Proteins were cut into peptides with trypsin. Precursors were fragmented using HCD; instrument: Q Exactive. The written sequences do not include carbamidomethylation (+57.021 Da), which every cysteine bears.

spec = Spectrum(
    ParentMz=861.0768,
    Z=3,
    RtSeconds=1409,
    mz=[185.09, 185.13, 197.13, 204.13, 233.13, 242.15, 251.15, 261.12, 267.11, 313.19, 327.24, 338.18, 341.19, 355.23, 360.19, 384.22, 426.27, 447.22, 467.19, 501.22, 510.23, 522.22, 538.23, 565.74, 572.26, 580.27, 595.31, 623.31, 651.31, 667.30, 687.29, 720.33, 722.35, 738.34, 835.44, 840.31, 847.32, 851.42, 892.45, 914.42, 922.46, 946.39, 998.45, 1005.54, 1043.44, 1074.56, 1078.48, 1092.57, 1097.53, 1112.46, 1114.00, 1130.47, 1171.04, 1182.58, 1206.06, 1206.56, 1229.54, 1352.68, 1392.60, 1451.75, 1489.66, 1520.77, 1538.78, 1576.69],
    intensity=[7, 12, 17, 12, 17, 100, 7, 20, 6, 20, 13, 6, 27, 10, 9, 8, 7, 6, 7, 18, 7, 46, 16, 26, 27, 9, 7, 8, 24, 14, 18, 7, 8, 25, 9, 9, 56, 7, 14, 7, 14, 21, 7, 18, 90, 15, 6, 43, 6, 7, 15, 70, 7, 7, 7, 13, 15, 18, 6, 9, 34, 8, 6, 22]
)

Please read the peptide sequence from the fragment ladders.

Taking the precursor at m/z 861.0768 with its charge of 3+, we get a neutral mass of 2580.209 Da.

With water plus a proton (19.018) as the starting point, the y ladder from the C-terminus reads:
y2 204.13: +185.11 = tentatively G + K, order unknown
y3 341.19: +137.06 = H
y4 501.22: +160.03 = C(+57.02)
y5 572.26: +71.04 = A
y6 687.29: +115.03 = D
y7 847.32: +160.03 = C(+57.02)
y8 946.39: +99.07 = V
y9 1043.44: +97.05 = P
y10 1130.47: +87.03 = S
y11 1229.54: +99.07 = V
y12 1392.60: +163.06 = Y
y13 1489.66: +97.06 = P
y14 1576.69: +87.03 = S
Last y ion to MH+: 1004.53 = residues left unassigned

b ions read from the N-terminal end; the starting point is a proton (1.007):
b ion 242.15: +241.14 = tentatively L/I + Q, order unknown
b ion 355.23: +113.08 = L/I
b ion 426.27: +71.04 = A
b ion 892.45: +466.18 = residues left unassigned
b ion 1005.54: +113.09 = L/I
b ion 1092.57: +87.03 = S
b ion 1352.68: +260.11 = tentatively L/I + M(+15.99), or P + Y, order unknown
b ion 1451.75: +99.07 = V
b ion 1538.78: +87.03 = S

Together the steps give {241.14}LA{466.18}LSPYVSPVCDACH{185.11}, with each open stretch written as its mass. Read L as L or I.

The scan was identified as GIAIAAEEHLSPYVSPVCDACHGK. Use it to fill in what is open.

Gap 241.14 -> GIA (241.143)
Gap 466.18 -> AEEH (466.181)
Gap 185.11 -> GK (185.116)
Its calculated mass is 2580.210 Da, and the precursor gives 2580.209.

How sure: 99%
Assigned peaks: b3 = 242.15, y9 = 1043.44, y10 = 1130.47, y7 = 847.32, y9^2 = 522.22, b11 = 1092.57, y13 = 1489.66, y5 = 572.26, y3 = 341.19, y10^2 = 565.74, y14 = 1576.69, y8 = 946.39, internal PY = 261.12, b13 = 1352.68, y6 = 687.29, b10 = 1005.54, y4 = 501.22, internal PV = 197.13, internal PY-CO = 233.13, y11 = 1229.54, b11-H2O = 1074.56, y20^2 = 1114.00, b9 = 892.45, a4 = 327.24, y22^2 M+1 = 1206.56, internal IA = 185.13, y2 = 204.13, b4 = 355.23, b14 = 1451.75, internal PYV = 360.19, b15-H2O = 1520.77, b12^2 = 595.31, internal AEEH = 467.19, internal SP = 185.09, b5 = 426.27, internal HL = 251.15, y22^2 = 1206.06, y10-H2O = 1112.46, b15 = 1538.78, y12 = 1392.60, internal EH = 267.11, internal HLS = 338.18, internal SPYV = 447.22, y19^2 = 1078.48